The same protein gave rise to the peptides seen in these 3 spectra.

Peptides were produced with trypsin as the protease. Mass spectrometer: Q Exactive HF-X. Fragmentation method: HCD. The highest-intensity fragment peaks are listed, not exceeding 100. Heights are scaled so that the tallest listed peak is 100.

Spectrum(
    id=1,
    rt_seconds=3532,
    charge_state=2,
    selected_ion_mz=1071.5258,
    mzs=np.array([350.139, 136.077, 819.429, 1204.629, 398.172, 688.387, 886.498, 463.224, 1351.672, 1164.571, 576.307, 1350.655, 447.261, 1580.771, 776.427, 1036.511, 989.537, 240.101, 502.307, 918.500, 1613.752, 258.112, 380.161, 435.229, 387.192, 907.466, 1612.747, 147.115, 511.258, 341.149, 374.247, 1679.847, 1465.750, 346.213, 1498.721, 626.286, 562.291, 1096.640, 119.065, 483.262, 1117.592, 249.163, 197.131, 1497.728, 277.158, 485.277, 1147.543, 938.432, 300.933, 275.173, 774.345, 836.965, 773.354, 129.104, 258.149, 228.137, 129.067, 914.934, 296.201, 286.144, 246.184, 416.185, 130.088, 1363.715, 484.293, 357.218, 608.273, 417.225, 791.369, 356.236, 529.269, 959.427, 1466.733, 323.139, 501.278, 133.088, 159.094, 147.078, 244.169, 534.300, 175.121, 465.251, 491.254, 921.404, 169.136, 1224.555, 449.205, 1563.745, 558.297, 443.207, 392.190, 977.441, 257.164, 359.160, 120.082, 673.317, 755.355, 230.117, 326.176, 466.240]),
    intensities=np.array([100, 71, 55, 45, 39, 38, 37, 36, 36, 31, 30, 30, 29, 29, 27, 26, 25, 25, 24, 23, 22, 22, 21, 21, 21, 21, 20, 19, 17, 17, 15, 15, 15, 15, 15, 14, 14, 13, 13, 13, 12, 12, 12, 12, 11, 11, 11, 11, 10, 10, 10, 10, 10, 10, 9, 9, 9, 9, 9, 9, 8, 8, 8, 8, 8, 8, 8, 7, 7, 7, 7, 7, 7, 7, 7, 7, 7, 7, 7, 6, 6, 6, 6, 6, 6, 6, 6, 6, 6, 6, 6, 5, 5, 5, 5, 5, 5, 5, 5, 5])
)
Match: ADYIVDNFSQAVMWQQVK
Estimated probability: 90%
Other candidates: -
Annotation:
m/z 147.115: y1
m/z 246.184: y2
m/z 374.247: y3
m/z 502.307: y4
m/z 688.387: y5
m/z 819.429: y6
m/z 918.500: y7
m/z 989.537: y8
m/z 1117.592: y9
m/z 1204.629: y10
m/z 1465.750: y12
m/z 1580.771: y13
m/z 1679.847: y14
m/z 350.139: b3
m/z 463.224: b4
m/z 562.291: b5
m/z 791.369: b7
m/z 938.432: b8
m/z 1224.555: b11
m/z 129.104: y1-18
m/z 130.088: y1-17
m/z 356.236: y3-18
m/z 357.218: y3-17
m/z 484.293: y4-18
m/z 485.277: y4-17
m/z 1563.745: y13-17
m/z 773.354: b7-18
m/z 774.345: b7-17
m/z 921.404: b8-17
m/z 435.229: a4
m/z 534.300: a5
m/z 228.137: internal QV
m/z 249.163: internal YI-28
m/z 277.158: internal YI
m/z 392.190: internal DYI
m/z 443.207: internal WQQ
m/z 491.254: internal DYIV
m/z 120.082: Imm-F
m/z 136.077: Imm-Y
m/z 159.094: Imm-W

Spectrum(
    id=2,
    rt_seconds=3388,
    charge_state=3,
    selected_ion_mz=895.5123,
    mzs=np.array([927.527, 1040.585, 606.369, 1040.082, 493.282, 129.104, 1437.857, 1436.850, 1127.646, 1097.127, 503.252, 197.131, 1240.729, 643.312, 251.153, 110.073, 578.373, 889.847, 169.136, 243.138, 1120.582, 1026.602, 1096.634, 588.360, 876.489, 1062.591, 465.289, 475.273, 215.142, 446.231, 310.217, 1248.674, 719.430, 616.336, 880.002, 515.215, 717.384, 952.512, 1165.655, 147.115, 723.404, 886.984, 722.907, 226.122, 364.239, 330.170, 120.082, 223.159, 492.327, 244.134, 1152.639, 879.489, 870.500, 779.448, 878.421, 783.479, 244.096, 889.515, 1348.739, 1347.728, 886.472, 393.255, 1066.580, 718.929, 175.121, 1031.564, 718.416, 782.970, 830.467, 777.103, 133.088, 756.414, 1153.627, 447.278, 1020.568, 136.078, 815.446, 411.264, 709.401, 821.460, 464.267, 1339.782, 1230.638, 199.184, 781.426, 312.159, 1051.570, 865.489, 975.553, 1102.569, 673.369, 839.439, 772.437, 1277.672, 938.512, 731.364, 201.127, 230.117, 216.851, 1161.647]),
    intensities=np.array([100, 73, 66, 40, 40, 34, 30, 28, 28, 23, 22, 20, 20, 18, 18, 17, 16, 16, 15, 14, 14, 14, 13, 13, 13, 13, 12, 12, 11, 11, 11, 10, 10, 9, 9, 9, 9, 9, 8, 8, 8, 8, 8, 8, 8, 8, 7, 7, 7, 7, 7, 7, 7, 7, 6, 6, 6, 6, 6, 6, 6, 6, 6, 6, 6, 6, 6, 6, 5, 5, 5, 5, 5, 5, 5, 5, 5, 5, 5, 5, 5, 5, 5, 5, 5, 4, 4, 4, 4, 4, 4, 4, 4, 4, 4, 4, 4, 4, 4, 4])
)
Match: ELLHLPSTNDKPVITVPLTLGPSDK
Estimated probability: 99%
Other candidates: -
Annotation:
m/z 147.115: y1
m/z 446.231: y4
m/z 503.252: y5
m/z 616.336: y6
m/z 717.384: y7
m/z 830.467: y8
m/z 927.527: y9
m/z 464.267: y9^2
m/z 1026.602: y10
m/z 1127.646: y11
m/z 1240.729: y12
m/z 1339.782: y13
m/z 1436.850: y14
m/z 718.929: y14^2
m/z 782.970: y15^2
m/z 1040.082: y20^2
m/z 1096.634: y21^2
m/z 777.103: y22^3
m/z 243.138: b2
m/z 493.282: b4
m/z 606.369: b5
m/z 1120.582: b10
m/z 1248.674: b11
m/z 673.369: b12^2
m/z 722.907: b13^2
m/z 779.448: b14^2
m/z 129.104: y1-18
m/z 244.134: y2-18
m/z 1031.564: y20-17^2
m/z 475.273: b4-18
m/z 588.360: b5-18
m/z 772.437: b7-18
m/z 1102.569: b10-18
m/z 821.460: b15-17^2
m/z 870.500: b16-18^2
m/z 215.142: a2
m/z 465.289: a4
m/z 578.373: a5
m/z 889.515: precursor-18^3
m/z 889.847: precursor-17^3
m/z 169.136: internal PV-28
m/z 197.131: internal PV
m/z 223.159: internal LH-28
m/z 251.153: internal LH
m/z 310.217: internal PVI
m/z 364.239: internal LLH
m/z 411.264: internal PVIT
m/z 515.215: internal PSTND
m/z 643.312: internal PSTNDK
m/z 110.073: Imm-H
m/z 723.404: b13^2 M+1
m/z 1040.585: y20^2 M+1
m/z 1097.127: y21^2 M+1
m/z 1437.857: y14 M+1
Another precursor seems to contribute: LSEIADVSVGTISTLER, 2+, precursor 895.49. Ions: y1 175.121, b2 201.127, b3 330.170, y6 718.416, y8 876.489, y9 975.553, y10 1062.591, y13 1347.728

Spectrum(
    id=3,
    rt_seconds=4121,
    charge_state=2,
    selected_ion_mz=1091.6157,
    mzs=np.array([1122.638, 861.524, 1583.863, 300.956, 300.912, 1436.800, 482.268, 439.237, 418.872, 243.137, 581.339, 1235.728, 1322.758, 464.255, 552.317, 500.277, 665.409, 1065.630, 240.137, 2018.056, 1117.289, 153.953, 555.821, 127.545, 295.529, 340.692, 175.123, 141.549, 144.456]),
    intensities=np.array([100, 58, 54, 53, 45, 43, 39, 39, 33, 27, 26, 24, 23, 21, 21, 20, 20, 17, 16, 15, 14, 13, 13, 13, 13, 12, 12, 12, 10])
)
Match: ELVGTVFNSIGGFPVILTYR
Estimated probability: 99%
Other candidates: -
Annotation:
m/z 175.123: y1
m/z 439.237: y3
m/z 552.317: y4
m/z 665.409: y5
m/z 861.524: y7
m/z 1065.630: y9
m/z 1122.638: y10
m/z 1235.728: y11
m/z 1322.758: y12
m/z 1436.800: y13
m/z 1583.863: y14
m/z 243.137: b2
m/z 500.277: b5
m/z 482.268: b5-18
m/z 581.339: b6-18

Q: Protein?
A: 3-dehydroquinate dehydratase (KII88_07785, A0AB35G0G2, Leuconostoc gelidum).

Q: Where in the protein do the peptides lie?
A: ELLHLPSTNDKPVITVPLTLGPSDK (5-29), ADYIVDNFSQAVMWQQVK (49-66), ELVGTVFNSIGGFPVILTYR (111-130).

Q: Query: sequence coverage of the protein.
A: 22% of the sequence (63 out of 289 residues).